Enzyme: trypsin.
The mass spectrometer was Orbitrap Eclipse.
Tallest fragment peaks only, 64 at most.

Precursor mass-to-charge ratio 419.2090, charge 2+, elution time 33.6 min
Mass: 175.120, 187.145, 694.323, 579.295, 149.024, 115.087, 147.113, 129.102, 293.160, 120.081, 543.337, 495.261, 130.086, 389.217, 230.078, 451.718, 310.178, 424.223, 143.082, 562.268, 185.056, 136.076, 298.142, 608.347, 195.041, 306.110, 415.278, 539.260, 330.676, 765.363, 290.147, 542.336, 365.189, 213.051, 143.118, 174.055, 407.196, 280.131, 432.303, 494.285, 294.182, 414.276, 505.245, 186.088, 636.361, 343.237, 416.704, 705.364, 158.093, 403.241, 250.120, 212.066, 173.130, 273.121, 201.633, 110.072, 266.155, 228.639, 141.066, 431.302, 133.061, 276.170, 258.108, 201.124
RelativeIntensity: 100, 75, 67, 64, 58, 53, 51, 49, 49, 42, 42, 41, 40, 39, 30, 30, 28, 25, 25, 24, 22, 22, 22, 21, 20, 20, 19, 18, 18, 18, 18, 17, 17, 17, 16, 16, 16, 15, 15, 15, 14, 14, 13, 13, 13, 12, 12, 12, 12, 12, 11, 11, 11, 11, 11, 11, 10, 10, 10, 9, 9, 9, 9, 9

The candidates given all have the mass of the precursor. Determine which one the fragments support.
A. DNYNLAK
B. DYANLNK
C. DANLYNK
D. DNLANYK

Choice D, DNLANYK. The b and y ion matches total 3 for A, 1 for B, 2 for C and 6 for D.

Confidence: secure
Peak identities:
y1	147.113
y1-H2O	129.102
y4	495.261
y1-NH3	130.086
b2	230.078
y2	310.178
y3	424.223
imm(Y)	136.076
y5	608.347
b2-NH3	213.051
y3-NH3	407.196
y6-NH3	705.364
b2-H2O	212.066